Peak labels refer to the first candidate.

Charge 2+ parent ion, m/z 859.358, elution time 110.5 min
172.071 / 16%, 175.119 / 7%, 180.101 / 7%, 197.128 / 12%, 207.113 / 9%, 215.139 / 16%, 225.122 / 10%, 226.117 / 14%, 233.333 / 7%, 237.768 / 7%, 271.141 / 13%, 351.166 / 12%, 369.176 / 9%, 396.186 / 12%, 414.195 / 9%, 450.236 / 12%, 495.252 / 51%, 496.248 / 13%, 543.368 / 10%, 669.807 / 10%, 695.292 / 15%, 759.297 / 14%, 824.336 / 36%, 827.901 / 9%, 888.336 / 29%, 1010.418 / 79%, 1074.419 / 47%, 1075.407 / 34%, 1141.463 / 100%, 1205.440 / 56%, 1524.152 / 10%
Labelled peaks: [(175.119, "y1"), (759.297, "y6"), (888.336, "y7"), (1074.419, "y8"), (1205.440, "y9"), (414.195, "b4"), (695.292, "y6-CH4SO"), (824.336, "y7-CH4SO"), (1010.418, "y8-CH4SO"), (1141.463, "y9-CH4SO"), (225.122, "b2-H2O"), (396.186, "b4-H2O"), (495.252, "b5-H2O"), (496.248, "b5-NH3"), (215.139, "a2"), (271.141, "GNV internal")]
Peptide matches: {"ELGNVMWEYC[+57.0215]GM[+15.9949]GR": 0.90}
PTMs: carbamidomethylation on C10 and oxidation on M12
Elemental formula: C72H108N20O23S3
Bond coverage: 6 of 13
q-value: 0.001
Neutral mass: 1716.701 Da

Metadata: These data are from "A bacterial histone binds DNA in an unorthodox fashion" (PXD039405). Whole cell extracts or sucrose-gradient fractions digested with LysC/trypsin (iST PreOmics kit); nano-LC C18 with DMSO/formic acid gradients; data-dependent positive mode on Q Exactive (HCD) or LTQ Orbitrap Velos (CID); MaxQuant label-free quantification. The protease here was trypsin. Dissociation method: HCD.